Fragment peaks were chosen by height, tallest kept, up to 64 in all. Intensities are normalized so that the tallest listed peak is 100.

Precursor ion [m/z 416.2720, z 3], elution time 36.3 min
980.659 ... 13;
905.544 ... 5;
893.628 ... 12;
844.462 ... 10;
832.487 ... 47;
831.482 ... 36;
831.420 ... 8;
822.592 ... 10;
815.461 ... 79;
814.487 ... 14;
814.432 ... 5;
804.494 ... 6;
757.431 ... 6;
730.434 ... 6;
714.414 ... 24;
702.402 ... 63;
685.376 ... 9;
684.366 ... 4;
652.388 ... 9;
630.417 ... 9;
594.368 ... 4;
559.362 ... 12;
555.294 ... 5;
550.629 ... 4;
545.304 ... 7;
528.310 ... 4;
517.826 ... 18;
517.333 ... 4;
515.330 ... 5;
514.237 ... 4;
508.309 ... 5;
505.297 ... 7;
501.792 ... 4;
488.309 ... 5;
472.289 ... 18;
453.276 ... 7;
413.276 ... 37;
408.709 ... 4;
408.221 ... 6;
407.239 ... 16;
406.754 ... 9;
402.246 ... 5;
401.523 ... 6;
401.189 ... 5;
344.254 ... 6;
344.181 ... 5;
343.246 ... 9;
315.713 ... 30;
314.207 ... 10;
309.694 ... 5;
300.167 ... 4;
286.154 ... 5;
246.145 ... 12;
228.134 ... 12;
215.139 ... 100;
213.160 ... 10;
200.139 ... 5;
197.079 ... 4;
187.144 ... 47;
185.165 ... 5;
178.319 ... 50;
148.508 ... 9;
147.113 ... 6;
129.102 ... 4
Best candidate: LVLRPLIASHK
ID confidence: 0.85
Close rivals: another sequence or form (0.15)
Formula: C58H103N17O13 | Mass error: +1.6 ppm | Intensity explained: 12% | Bond coverage: 7 of 10 | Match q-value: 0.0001 | Observed mass: 1245.794 Da | Order taken from the database: L1-V2, R4-P5
Explained peaks: 147.113 = y1 +K; 517.826 = y9++; 652.388 = z6; 905.544 = z8 +RP; 453.276 = z8++; 213.160 = b2 +LV; 822.592 = c7; 893.628 = c8 +A; 980.659 = c9 +S; 559.362 = c10++ +H; 129.102 = y1-H2O; 185.165 = a2
Likely interfering peptide: TLEEIVK (2+, m/z 416.25): 215.139 = b2; 344.181 = b3; 488.309 = y4; 685.376 = b6; 730.434 = y6

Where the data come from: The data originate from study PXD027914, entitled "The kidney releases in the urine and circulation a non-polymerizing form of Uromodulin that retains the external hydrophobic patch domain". The sample: organism: Homo sapiens; method: Orbitrap Fusion Lumos, trypsin digest, EThcD. The proteins had been digested by trypsin. The spectra were recorded with EThcD fragmentation.